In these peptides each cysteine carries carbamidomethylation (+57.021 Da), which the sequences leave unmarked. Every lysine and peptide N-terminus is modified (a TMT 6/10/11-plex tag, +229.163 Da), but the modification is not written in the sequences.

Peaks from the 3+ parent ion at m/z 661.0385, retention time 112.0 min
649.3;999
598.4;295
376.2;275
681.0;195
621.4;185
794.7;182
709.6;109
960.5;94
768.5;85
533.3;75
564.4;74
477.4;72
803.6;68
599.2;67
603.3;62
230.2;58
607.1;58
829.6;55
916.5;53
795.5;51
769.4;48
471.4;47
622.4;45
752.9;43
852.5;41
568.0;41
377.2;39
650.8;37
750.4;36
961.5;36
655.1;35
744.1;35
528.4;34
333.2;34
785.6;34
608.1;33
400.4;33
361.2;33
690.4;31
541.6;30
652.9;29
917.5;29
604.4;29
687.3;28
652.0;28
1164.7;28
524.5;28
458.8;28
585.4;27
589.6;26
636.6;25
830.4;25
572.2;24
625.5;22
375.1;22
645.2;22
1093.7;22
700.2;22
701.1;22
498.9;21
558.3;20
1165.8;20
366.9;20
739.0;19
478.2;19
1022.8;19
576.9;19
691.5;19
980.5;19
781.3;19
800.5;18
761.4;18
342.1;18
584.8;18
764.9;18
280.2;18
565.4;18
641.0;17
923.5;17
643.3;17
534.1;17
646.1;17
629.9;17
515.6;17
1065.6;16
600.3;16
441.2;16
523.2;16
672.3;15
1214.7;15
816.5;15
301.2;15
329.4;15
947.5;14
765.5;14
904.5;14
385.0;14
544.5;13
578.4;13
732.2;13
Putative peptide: VAAETQSPSLFGSTK, almost certain, 99%
PTMs: only the fixed ones
Chemical formula: C82[13C]8H147N19[15N]2O28
Theoretical neutral mass: 1980.0934 Da
Explained intensity: 41%
Bonds covered: 9 of 14
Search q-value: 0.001
Species: Homo sapiens
Fragment matches:
376.2: y1
477.4: y2
564.4: y3
621.4: y4
768.5: y5
533.3: y8^2
400.4: b2
471.4: b3
829.6: b6
916.5: b7
458.8: b7^2
681.0: b11^2
709.6: b12^2
803.6: b14^2
598.4: b10-H2O^2
794.7: b14-H2O^2
377.2: y1 iso1
478.2: y2 iso1
565.4: y3 iso1
622.4: y4 iso1
769.4: y5 iso1
830.4: b6 iso1
917.5: b7 iso1

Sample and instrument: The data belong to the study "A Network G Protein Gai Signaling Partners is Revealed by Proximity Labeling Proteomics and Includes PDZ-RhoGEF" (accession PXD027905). The sample was sourced from Homo sapiens. Proteins were digested with trypsin. Tandem mass spectra were obtained on Orbitrap Fusion by means of CID fragmentation. Fragment masses are of low resolution, good to about 0.5 m/z.